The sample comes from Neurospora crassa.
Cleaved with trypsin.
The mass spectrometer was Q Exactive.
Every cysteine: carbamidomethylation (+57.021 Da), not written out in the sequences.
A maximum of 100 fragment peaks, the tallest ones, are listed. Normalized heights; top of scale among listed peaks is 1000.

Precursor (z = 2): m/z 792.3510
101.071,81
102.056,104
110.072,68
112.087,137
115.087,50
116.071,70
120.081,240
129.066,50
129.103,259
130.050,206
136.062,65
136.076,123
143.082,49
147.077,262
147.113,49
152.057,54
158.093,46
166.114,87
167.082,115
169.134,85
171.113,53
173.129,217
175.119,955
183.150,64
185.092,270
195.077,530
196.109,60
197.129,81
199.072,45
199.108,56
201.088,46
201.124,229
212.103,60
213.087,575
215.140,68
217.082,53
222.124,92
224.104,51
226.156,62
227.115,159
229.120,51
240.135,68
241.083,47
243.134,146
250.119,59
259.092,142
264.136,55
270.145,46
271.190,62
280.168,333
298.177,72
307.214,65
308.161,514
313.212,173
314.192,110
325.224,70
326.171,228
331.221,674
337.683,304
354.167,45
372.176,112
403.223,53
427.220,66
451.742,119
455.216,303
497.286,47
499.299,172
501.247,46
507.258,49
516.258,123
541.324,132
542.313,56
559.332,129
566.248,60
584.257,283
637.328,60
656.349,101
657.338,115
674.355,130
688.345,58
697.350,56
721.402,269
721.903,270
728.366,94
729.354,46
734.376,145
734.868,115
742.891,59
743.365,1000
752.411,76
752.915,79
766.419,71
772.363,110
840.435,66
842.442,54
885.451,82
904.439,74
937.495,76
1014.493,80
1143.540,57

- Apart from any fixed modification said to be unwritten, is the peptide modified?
  Yes. On the peptide: acetylation on the N-terminus and phosphorylation on T2.

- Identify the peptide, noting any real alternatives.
  (ac)-ST(ph)LEELDDLDRR, 90% / (ac)-S(ph)TLEELDDLDRR, 10%
These differ only in where the modification sits.

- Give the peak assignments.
  a1 102.056
imm(R-NH3) 112.087
b1 130.050
y1-NH3 158.093
y1 175.119
int. LD-CO 201.124
b2-H3PO4 213.087
int. LE-CO 215.140
int. LD 229.120
int. EE-H2O 241.083
int. LE 243.134
int. EE 259.092
y2-H2O 313.212
y2-NH3 314.192
b3-H3PO4 326.171
y2 331.221
int. LEE-H2O 354.167
int. LEE 372.176
y7++ 451.742
b4-H3PO4 455.216
y8-H2O++ 507.258
y8++ 516.258
y4-H2O 541.324
y4-NH3 542.313
y4 559.332
b5-H3PO4 584.257
y10++ 637.328
y5-H2O 656.349
y5-NH3 657.338
y5 674.355
b6-H3PO4 697.350
precursor-H3PO4++ 743.365
y6-NH3 772.363
y7-NH3 885.451
y8-NH3 1014.493
y9-NH3 1143.540